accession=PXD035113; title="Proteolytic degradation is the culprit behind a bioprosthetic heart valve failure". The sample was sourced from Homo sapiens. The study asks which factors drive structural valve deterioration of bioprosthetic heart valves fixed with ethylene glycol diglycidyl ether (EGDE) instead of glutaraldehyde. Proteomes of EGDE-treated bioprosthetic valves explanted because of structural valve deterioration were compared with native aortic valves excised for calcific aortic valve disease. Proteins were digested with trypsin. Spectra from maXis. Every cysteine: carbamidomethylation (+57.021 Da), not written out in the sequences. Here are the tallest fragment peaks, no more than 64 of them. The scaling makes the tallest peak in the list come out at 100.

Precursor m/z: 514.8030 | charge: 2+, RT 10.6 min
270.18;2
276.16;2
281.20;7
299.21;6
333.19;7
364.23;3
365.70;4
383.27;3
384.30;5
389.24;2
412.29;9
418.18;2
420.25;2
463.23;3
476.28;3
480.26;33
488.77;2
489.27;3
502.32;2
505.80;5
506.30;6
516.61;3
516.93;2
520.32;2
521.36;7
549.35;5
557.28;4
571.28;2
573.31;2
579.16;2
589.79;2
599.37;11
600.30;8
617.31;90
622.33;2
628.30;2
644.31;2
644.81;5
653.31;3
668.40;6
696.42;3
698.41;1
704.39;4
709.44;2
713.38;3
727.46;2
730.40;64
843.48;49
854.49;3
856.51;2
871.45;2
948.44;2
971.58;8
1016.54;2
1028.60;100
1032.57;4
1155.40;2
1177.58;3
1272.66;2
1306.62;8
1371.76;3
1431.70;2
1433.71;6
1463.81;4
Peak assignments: y3 333.19; y4 480.26; y5 617.31; y6 730.40; y6^2 365.70; y7 843.48; y8 971.58; b3 299.21; b4 412.29; b5 549.35; b6 696.42; b8 854.49; y4-NH3 463.23; y6-NH3 713.38; b3-H2O 281.20; a4 384.30; a5 521.36; precursor-H2O^2 505.80; precursor-NH3^2 506.30; precursor 1028.60; internal IIH 364.23
Candidate sequences:
* GKIIHFGTR (99%)
Modified residues: none; Monoisotopic mass: 1027.5927 Da; Precursor error: -1.2 ppm; Share of listed intensity explained: 76%